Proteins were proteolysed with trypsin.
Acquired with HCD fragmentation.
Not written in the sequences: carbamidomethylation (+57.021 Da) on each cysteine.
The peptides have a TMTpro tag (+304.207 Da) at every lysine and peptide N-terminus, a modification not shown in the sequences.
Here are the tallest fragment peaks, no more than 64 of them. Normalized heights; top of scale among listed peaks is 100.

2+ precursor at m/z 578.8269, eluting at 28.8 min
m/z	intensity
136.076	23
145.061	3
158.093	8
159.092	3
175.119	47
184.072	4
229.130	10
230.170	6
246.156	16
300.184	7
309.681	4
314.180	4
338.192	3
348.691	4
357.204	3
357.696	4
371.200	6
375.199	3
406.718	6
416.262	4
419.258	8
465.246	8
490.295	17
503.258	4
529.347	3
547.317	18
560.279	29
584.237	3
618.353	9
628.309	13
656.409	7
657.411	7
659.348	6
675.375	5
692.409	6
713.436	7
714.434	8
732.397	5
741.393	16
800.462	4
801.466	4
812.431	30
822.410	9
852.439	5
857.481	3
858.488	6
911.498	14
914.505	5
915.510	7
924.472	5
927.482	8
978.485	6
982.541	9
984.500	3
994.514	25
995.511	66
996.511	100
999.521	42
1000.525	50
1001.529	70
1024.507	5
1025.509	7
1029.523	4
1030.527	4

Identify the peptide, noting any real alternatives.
{"CYIAVAR": "99%"}

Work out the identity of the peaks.
y1	175.119
y2	246.156
y4	416.262
y5	529.347
y6	692.409
b1	465.246
b2	628.309
b3	741.393
b4	812.431
b5	911.498
b6	982.541
y1-NH3	158.093
y2-NH3	229.130
y6-NH3++	338.192
immonium Y	136.076

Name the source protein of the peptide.
Heat shock 70 kDa protein 4L (Hspa4l, P48722), residues 13 to 19; the same sequence is also encoded elsewhere (other genes: 1).